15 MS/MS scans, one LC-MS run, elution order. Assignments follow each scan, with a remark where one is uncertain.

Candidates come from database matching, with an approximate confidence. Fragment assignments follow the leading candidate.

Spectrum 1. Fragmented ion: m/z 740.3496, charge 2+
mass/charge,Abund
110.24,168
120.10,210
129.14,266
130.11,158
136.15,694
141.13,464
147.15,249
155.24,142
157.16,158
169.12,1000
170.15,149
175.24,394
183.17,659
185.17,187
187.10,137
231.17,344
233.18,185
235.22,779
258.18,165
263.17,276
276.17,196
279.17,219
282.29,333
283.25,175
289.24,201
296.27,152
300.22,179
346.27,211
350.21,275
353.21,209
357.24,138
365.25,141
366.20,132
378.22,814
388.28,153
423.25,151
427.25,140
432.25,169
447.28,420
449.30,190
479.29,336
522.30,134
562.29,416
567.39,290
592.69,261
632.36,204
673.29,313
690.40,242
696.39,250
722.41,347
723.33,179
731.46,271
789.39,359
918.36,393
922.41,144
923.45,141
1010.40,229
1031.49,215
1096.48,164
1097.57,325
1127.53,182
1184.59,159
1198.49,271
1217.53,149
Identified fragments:
129.14	y1-H2O
136.15	immonium Y
147.15	y1
235.22	a2
258.18	y2-H2O
263.17	b2
276.17	y2
350.21	a3
378.22	b3
447.28	y4
449.30	b4
562.29	y5 or b5
673.29	b6-H2O or y6-NH3
690.40	y6
731.46	p-H2O²⁺
789.39	y7
918.36	y8
1031.49	y9
1217.53	y11
Leading candidate: VYDALEVQN(+0.98)GNEK
Confidence in the match: 98%

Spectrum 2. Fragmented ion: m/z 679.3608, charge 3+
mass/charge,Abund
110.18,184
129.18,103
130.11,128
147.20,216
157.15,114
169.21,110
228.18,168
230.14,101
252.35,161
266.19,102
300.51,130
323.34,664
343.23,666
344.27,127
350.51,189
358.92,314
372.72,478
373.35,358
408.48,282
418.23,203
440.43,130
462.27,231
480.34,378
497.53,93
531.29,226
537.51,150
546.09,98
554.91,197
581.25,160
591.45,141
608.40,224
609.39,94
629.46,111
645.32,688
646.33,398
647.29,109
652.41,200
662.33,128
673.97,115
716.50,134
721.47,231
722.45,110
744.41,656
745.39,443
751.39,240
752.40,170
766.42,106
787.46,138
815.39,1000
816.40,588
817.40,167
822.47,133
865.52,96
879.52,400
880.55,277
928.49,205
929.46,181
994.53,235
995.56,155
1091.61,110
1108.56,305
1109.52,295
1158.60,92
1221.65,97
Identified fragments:
110.18	immonium H
129.18	a1
130.11	y1-NH3
147.20	y1
228.18	y2-H2O
266.19	b4²⁺
323.34	b5²⁺
343.23	y3
372.72	b6²⁺
408.48	b7²⁺
418.23	b3
440.43	y8²⁺
462.27	y4-H2O
480.34	y4
531.29	b4
554.91	y10²⁺
608.40	y5
609.39	y5 isotope
645.32	b5
721.47	y6
722.45	y6 isotope
744.41	b6
787.46	a7
815.39	b7
816.40	b7 isotope
822.47	y7
879.52	y8
880.55	y8 isotope
928.49	b8
994.53	y9
995.56	y9 isotope
1091.61	y10-NH3
1108.56	y10
1221.65	y11
Leading candidate: RNM(+15.99)INVALNN(+0.98)GTLQHPVK
Confidence in the match: 98%

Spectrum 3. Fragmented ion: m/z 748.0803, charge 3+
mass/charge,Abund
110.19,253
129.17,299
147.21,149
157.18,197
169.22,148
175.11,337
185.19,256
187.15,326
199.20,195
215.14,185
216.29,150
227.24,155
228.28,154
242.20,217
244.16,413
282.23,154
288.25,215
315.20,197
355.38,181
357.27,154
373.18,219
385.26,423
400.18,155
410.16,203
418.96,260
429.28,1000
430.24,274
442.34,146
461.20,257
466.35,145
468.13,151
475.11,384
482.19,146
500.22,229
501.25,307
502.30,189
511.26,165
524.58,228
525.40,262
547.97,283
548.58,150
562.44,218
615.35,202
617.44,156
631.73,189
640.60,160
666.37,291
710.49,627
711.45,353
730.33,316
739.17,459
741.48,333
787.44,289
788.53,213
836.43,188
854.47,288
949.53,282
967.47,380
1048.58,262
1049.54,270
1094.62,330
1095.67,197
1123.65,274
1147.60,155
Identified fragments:
110.19	immonium H
129.17	y1-H2O
147.21	y1
215.14	y4²⁺
315.20	y3-NH3
418.96	b8²⁺
429.28	y4
430.24	y4 isotope
475.11	b9²⁺
500.22	y5
547.97	y11²⁺
666.37	b13²⁺
710.49	y7
711.45	y7 isotope
836.43	b8
949.53	b9
1048.58	b10
1094.62	y11
1095.67	y11 isotope
1147.60	b11
Leading candidate: LGPQTTHTIVVPSAEPLAPGQK isolated at M+1
Confidence in the match: 90%

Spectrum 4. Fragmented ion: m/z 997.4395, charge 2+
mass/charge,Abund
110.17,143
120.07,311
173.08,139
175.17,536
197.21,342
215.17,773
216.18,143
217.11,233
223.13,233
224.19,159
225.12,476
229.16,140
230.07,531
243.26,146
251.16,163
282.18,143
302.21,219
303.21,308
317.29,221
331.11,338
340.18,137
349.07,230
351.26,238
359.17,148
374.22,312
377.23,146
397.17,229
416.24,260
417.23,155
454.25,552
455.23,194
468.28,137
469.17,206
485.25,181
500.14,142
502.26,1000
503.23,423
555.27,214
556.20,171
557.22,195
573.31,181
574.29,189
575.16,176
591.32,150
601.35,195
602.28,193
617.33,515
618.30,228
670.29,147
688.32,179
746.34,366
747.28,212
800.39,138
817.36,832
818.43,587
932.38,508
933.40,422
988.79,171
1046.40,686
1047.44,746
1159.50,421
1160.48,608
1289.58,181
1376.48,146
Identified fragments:
120.07	immonium F
175.17	y1
215.17	a2
225.12	b2-H2O
243.26	b2
282.18	b3-H2O
303.21	y2
374.22	y3
397.17	b4-H2O
454.25	b5-H2O
485.25	y4-NH3
502.26	y4
503.23	y4 isotope
591.32	a6
601.35	b6-H2O
617.33	y5
618.30	y5 isotope
688.32	b7-H2O
746.34	y6
747.28	y6 isotope
800.39	y7-NH3
817.36	y7
932.38	y8
1046.40	y9
1159.50	y10
1160.48	b11-NH3
Leading candidate: EIGN(+0.98)GFSELNDAEDQAQR
Confidence in the match: 75%
Could also be: EIGNGFSELN(+0.98)DAEDQAQR, 20%
Too few site-determining ions to place the modification firmly.

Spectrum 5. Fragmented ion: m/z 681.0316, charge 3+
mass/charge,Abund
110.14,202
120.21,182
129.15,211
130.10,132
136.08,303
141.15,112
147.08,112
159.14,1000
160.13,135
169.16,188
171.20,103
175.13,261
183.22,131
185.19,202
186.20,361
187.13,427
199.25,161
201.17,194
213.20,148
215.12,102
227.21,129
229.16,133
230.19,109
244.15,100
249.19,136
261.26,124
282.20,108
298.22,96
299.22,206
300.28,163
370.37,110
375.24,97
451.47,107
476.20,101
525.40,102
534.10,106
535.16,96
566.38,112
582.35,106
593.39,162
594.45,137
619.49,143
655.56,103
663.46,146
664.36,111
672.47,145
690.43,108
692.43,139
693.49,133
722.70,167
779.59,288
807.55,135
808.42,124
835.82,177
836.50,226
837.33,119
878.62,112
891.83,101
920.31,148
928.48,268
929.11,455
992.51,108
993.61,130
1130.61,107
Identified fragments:
110.14	immonium H
120.21	immonium F
159.14	a2
169.16	b2-H2O
175.13	y1
187.13	b2
244.15	b3
525.40	b9²⁺
582.35	b10²⁺
593.39	y5
692.43	y6
722.70	y12²⁺
807.55	y7
835.82	y14²⁺
878.62	y8
928.48	y16²⁺
992.51	y9
Leading candidate: SVGQLLK(+57.02)EHNADVTGFIR
Confidence in the match: 45%
Could also be: SVGQLLKEH(+57.02)NADVTGFIR, 25%
Too few site-determining ions to place the modification firmly.

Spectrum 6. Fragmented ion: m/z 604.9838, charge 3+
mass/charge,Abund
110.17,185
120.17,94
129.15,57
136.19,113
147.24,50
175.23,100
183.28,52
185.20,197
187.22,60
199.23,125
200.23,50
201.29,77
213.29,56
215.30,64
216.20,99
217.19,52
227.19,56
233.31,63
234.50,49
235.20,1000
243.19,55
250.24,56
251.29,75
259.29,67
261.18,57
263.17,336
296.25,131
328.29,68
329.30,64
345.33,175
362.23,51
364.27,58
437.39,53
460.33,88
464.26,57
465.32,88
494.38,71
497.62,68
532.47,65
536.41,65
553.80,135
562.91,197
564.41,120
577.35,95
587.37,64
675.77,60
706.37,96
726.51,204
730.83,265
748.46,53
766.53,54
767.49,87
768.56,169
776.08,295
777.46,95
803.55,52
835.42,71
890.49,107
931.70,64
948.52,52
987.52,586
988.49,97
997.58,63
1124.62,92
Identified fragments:
110.17	immonium H
136.19	a1
175.23	y1
235.20	a2
263.17	b2
328.29	y3-NH3
345.33	y3
362.23	b3
460.33	y4
494.38	y9²⁺
562.91	y10²⁺
706.37	y6
726.51	y13²⁺
776.08	y14²⁺
777.46	y7
890.49	y8
987.52	y9
988.49	y9 isotope
1124.62	y10
Leading candidate: M(+31.99)VVTLIHPIAMDDGLR
Confidence in the match: 85%

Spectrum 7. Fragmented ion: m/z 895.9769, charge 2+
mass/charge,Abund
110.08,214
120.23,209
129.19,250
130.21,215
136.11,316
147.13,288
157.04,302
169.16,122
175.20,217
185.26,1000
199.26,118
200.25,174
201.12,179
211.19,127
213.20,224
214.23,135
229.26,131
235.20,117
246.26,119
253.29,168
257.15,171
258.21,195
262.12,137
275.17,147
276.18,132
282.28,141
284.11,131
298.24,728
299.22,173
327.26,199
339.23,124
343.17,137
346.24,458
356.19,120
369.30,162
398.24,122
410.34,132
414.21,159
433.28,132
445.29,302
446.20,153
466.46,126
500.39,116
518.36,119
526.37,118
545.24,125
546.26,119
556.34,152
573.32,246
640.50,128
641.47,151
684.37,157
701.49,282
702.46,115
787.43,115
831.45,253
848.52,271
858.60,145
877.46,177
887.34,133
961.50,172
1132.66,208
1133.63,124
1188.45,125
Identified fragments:
120.23	immonium F
147.13	y1
157.04	a2
185.26	b2
257.15	y2-H2O
258.21	y2-NH3
275.17	y2
298.24	b3
346.24	y3
369.30	a4
445.29	y4
556.34	y5-NH3
573.32	y5
684.37	y6-NH3
701.49	y6
702.46	y6 isotope
831.45	y7-NH3
848.52	y7
961.50	y8
1133.63	y10
Leading candidate: IAIVNM(+15.99)GN(+0.98)LFQQVAQK
Confidence in the match: 80%
Could also be: IAIVN(+0.98)M(+15.99)GNLFQQVAQK, 15%
Too few site-determining ions to place the modification firmly.

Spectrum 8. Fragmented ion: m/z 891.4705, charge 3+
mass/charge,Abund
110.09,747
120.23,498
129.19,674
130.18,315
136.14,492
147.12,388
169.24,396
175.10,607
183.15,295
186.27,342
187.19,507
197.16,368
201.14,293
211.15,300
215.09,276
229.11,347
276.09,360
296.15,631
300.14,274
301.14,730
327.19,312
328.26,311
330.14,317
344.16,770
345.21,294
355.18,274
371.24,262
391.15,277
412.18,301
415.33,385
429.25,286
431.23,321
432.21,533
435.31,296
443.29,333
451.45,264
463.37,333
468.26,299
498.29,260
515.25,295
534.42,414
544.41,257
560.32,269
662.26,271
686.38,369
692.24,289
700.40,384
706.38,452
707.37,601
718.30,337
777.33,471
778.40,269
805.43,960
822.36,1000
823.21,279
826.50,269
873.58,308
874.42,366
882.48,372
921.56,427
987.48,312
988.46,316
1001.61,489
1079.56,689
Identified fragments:
110.09	immonium H
136.14	immonium Y
175.10	y1
435.31	b4
534.42	b5
706.38	b7
707.37	y6
805.43	b8
822.36	y7
823.21	y7 isotope
921.56	y8
1001.61	b10
1079.56	y10
Leading candidate: IIAHVDGVPVLTSQYGTVN(+0.98)GQYALR
Confidence in the match: 90%

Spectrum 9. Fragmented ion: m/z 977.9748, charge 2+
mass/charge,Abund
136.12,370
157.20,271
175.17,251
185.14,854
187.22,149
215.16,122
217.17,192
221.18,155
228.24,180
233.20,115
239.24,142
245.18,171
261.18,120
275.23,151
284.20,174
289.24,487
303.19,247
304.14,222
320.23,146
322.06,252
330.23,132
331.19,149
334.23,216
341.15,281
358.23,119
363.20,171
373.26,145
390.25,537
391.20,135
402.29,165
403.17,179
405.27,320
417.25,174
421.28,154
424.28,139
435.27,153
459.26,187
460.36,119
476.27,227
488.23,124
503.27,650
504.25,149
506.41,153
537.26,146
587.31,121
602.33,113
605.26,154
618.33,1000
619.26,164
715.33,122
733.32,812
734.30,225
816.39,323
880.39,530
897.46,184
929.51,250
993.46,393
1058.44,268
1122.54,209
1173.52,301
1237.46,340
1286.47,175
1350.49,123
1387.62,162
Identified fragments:
136.12	immonium Y
157.20	a2 or y1-H2O
175.17	y1
185.14	b2
215.16	y2-NH3
284.20	b3
289.24	y3
341.15	b4
373.26	y4-NH3
390.25	y4
391.20	y4 isotope
476.27	a5
503.27	y5
504.25	b5
587.31	b6-H2O
605.26	b6
618.33	y6
619.26	y6 isotope
715.33	y7-H2O
733.32	y7
734.30	y7 isotope
880.39	y8
993.46	y9
1122.54	y10
1237.46	y11
1350.49	y12
Leading candidate: LAVGYTLDELM(+15.99)N(+0.98)DITGGR
Confidence in the match: 95%

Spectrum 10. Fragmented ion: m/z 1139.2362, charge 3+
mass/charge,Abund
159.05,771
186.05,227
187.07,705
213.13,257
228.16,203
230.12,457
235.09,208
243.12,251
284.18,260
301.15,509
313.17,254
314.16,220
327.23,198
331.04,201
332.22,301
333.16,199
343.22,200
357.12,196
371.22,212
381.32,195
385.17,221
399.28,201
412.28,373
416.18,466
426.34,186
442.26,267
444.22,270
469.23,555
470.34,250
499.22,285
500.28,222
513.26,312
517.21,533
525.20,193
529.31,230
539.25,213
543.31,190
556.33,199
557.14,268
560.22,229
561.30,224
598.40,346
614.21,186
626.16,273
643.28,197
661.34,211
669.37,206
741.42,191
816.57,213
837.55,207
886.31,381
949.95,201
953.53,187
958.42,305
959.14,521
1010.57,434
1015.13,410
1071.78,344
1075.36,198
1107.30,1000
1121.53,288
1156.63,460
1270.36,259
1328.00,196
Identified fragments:
159.05	a2
187.07	b2
284.18	b3-NH3
301.15	b3
332.22	y2
416.18	b4
469.23	y3
499.22	b5-H2O
517.21	b5
557.14	b6-NH3
598.40	y4
643.28	b7-H2O
661.34	b7
669.37	y5
816.57	y6
953.53	y7
958.42	y16²⁺ or b10-H2O
1010.57	y8
1015.13	y17²⁺
1071.78	y18²⁺
1107.30	y19²⁺
1121.53	y9-NH3
1156.63	y20²⁺
1270.36	y22²⁺
1328.00	y23²⁺
Leading candidate: DANDTGSTDVQVALLTAQINHLQGHFAEHK(+57.02)K
Confidence in the match: 65%
Could also be: DANDTGSTDVQVALLTAQINHLQGHFAEHKK(+57.02), 5%
Too few site-determining ions to place the modification firmly.

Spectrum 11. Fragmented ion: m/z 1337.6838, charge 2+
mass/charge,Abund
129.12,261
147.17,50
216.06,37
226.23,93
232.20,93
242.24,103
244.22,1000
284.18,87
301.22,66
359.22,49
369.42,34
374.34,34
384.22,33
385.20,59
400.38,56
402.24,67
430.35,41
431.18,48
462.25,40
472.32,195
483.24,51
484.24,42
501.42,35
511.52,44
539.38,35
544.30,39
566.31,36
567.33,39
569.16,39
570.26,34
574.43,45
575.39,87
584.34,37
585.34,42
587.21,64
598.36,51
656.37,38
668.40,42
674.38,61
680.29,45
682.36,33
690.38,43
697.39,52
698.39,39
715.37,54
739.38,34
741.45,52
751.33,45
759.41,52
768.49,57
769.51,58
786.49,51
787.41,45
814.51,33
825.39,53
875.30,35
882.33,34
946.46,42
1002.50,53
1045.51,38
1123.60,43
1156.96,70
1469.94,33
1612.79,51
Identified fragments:
129.12	y1-H2O
147.17	y1
226.23	y2-H2O
244.22	y2
284.18	b3-H2O
359.22	y3
402.24	a4
430.35	b4
472.32	y4
587.21	y5
674.38	y6
769.51	y7-H2O
787.41	y7
1002.50	y9
Leading candidate: STLKPEGQQALDQLYSQLSN(+0.98)LDPK
Confidence in the match: 90%

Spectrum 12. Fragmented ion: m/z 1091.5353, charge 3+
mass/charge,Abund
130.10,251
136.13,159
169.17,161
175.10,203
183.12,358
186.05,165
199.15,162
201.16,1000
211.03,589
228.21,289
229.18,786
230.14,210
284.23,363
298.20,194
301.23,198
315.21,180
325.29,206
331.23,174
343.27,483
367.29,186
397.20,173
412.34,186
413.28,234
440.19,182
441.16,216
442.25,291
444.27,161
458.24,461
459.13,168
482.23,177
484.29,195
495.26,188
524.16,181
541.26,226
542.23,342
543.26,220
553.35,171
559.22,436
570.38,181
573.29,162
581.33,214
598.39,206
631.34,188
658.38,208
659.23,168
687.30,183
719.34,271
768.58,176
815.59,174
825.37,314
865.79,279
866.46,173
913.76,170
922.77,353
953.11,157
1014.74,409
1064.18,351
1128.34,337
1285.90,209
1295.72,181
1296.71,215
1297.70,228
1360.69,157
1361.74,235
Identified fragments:
130.10	a1 or y1-NH3
201.16	a2
211.03	b2-H2O
229.18	b2
284.23	y2
315.21	a3
343.27	b3
413.28	y3
440.19	b4-H2O
441.16	b4-NH3
458.24	b4
459.13	b4 isotope
484.29	y4
541.26	b5-H2O
542.23	b5-NH3
559.22	b5
631.34	y5
768.58	y6
815.59	y14²⁺
825.37	y7
922.77	y16²⁺
1014.74	y18²⁺
1064.18	y19²⁺
1128.34	y20²⁺
1285.90	y23²⁺
Leading candidate: (+42.01)-DANDTGSTDVQVALLTAQINHLQGHFAEHK
Confidence in the match: 85%

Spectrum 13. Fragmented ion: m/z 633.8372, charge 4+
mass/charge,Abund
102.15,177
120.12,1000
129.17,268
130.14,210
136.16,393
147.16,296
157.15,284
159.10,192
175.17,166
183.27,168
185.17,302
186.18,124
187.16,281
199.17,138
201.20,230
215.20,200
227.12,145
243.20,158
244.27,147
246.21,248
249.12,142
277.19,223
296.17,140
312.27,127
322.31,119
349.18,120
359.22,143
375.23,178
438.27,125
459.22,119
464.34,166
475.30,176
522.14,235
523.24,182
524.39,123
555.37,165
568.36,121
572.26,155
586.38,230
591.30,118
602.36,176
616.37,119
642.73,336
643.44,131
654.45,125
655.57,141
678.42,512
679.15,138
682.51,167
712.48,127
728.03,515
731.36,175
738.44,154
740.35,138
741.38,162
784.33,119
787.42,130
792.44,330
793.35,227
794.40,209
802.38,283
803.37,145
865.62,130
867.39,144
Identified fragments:
120.12	immonium F
129.17	y1-H2O
147.16	y1
246.21	y2
375.23	y3
475.30	b9²⁺
602.36	b6
642.73	y11²⁺
678.42	y12²⁺
728.03	y13²⁺
731.36	b7
792.44	y14²⁺
802.38	b8
Leading candidate: SGKSELEAFEVALEN(+0.98)VRPTVEVK
Confidence in the match: 95%

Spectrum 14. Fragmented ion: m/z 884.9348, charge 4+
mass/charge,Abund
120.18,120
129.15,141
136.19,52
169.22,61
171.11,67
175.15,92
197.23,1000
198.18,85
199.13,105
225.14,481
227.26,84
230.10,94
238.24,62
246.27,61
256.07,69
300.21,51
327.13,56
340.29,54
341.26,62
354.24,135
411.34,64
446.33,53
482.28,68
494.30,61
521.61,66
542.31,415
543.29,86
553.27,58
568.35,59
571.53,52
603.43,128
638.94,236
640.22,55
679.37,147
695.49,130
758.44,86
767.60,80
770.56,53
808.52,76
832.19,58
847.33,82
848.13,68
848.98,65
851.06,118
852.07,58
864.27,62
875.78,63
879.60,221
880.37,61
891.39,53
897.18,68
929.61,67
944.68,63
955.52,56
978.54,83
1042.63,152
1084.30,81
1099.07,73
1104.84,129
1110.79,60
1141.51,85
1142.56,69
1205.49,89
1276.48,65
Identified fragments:
120.18	immonium F
136.19	immonium Y
175.15	y1
197.23	a2
225.14	b2
246.27	y2
300.21	y3-NH3
340.29	y7²⁺
354.24	b3
411.34	b4
494.30	b5-H2O
542.31	y6
543.29	y6 isotope
603.43	y11²⁺
638.94	y12²⁺
640.22	b6
679.37	y7
695.49	y13²⁺
808.52	y8
851.06	y16²⁺
879.60	y17²⁺
955.52	y9
1042.63	y10
1104.84	y30³⁺
1110.79	y21²⁺
1205.49	y11
1276.48	y12
Leading candidate: (+26.02)-VVEGTQFEC(+57.02)LKDTFVGPTLIAYSM(+15.99)EHPGAAAR
Confidence in the match: 90%

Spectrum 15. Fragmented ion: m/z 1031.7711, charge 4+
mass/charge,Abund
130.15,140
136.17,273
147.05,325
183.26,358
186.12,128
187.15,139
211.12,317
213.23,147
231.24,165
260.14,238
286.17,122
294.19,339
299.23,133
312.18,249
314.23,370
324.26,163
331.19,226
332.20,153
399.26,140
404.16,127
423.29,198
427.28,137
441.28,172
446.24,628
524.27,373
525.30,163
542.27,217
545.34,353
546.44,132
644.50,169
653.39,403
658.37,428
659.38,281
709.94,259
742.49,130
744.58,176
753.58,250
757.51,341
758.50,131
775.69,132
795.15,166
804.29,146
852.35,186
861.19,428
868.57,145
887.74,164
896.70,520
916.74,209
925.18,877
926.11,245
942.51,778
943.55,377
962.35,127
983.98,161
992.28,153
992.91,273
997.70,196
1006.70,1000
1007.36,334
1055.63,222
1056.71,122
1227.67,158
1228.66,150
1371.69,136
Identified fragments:
136.17	immonium Y
147.05	y1
260.14	y2
312.18	b3-H2O
331.19	y3
446.24	y4
542.27	b5-H2O
545.34	y5
546.44	y5 isotope
653.39	b11²⁺
658.37	y6
709.94	b12²⁺
753.58	b13²⁺
757.51	y7
758.50	y7 isotope
861.19	b15²⁺
868.57	y8-NH3
896.70	b16²⁺
925.18	b17²⁺
942.51	y9
943.55	y9 isotope
962.35	b8
1006.70	b18²⁺
1055.63	y10
1056.71	y10 isotope
1227.67	y12
1228.66	y12 isotope
1371.69	y14
Leading candidate: ISEETHH(+57.02)ALTELSTNAGYPITETLSGSGDLGQVLVDAIK
Confidence in the match: 35%
Could also be: ISEETH(+57.02)HALTELSTNAGYPITETLSGSGDLGQVLVDAIK, 35%
Too few site-determining ions to place the modification firmly.

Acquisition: The sample was sourced from Salmonella phage SPN3US. Conditions of this sample: material: cells; medium: M9CA medium with glucose. The proteins had been digested by trypsin. Note that the instrument was Orbitrap Fusion Lumos. Fragment tolerance: 0.5 m/z.